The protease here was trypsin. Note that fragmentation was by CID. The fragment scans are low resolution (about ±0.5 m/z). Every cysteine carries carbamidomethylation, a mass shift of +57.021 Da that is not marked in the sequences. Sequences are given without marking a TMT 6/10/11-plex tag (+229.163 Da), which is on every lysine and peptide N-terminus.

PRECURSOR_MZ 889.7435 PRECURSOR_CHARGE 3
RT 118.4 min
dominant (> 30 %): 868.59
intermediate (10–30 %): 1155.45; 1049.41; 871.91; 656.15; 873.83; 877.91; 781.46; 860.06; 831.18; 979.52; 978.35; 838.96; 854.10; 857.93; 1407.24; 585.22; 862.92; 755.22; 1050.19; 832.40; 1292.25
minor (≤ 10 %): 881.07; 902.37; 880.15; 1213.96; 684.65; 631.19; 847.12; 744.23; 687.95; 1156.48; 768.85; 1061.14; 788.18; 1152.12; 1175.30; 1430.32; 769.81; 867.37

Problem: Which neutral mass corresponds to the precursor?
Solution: From (m/z − 1.00728) × 3 we get 2666.209 Da.

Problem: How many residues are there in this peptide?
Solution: 22 residues.

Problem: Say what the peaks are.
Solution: {"585.22": "y5", "631.19": "y11++", "656.15": "y6", "755.22": "y7", "781.46": "y14++", "831.18": "b5", "902.37": "y8", "978.35": "b6", "1049.41": "b7 or y19++", "1155.45": "y21++", "1175.30": "b19++"}

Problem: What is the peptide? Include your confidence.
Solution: QPDNFFAGGEDCVVM(ox)VAHESGR [99%]

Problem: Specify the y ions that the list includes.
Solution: y5, y6, y7, y8, y11, y14 and y21.

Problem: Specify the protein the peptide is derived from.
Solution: Neurocan core protein (NCAN, O14594, Homo sapiens), residues 1173 to 1194 (shared; other genes: 1).

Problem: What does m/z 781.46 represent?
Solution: m/z 781.46 corresponds to y14++, i.e. the last 14 residues (GEDCVVMVAHESGR), charge 2+.

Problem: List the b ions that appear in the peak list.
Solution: b5, b6 and b19.